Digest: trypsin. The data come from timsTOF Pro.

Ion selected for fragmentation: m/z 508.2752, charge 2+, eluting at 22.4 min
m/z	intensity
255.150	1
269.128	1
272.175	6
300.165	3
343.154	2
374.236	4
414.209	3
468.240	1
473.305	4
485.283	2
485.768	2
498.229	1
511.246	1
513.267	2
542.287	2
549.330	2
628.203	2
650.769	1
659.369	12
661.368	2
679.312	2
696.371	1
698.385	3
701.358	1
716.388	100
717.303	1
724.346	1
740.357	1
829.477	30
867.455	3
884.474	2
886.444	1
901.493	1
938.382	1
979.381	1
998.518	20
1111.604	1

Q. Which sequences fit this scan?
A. WIGGEVVAGK (very strong, 99%)

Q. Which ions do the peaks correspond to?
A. 272.175 is a2; 300.165 is b2; 374.236 is y4; 414.209 is b4; 473.305 is y5; 659.369 is y7; 698.385 is y8-H2O; 716.388 is y8; 829.477 is y9

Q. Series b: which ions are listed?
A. b2 and b4.

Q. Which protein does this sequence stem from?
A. Carboxypeptidase (PDIGIT_LOCUS3451, A0A9W4XJ54), residues 432 to 441.

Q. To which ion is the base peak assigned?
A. Assignment for m/z 716.388: y8, i.e. the last 8 residues (GGEVVAGK), charge 1+.

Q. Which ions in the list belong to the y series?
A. y4, y5, y7, y8 and y9.